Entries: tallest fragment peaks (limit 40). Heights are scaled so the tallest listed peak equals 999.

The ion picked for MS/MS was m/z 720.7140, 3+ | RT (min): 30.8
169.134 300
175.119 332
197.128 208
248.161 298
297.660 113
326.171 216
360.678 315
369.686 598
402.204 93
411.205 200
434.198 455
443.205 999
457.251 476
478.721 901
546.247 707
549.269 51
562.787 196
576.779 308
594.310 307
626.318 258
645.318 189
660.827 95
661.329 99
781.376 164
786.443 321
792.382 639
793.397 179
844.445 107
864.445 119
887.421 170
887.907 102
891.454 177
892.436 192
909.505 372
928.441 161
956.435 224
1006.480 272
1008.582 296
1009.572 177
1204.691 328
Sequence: RASAAHGSM[Oxidation]APVVSFTAAALTK (0.90)
Molecular formula: C93H154N28O29S
Calculated monoisotopic mass: 2159.1157 Da
Precursor error: +2.1 ppm
Backbone bonds with an ion: 9 of 21
Precursor neutral mass: 2159.120 Da
Fragment assignments: 169.134 -> PV-CO internal, 197.128 -> PV internal, 248.161 -> y2, 297.660 -> b6²⁺, 326.171 -> b7²⁺, 360.678 -> b8-H2O²⁺, 369.686 -> b8²⁺, 434.198 -> b9-H2O²⁺, 443.205 -> b9²⁺, 457.251 -> b5, 478.721 -> b10²⁺, 576.779 -> b12²⁺, 594.310 -> b6, 626.318 -> b13²⁺, 660.827 -> b14-H2O²⁺, 661.329 -> b14-NH3²⁺, 891.454 -> b19-H2O²⁺, 892.436 -> b10-CH4SO, 909.505 -> y9, 928.441 -> a10, 956.435 -> b10, 1008.582 -> y10, 1204.691 -> y12

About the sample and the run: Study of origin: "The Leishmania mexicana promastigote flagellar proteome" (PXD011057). Species of origin: Leishmania mexicana MHOM/GT/2001/U1103. Sample conditions: run type: fraction series; time: promastigote stage; material: deflagellated cell bodies; extract: detergent-soluble (1% octylglucoside supernatant); fraction: gel slice 3. Peptides were generated by digestion with trypsin. Spectra from Q Exactive.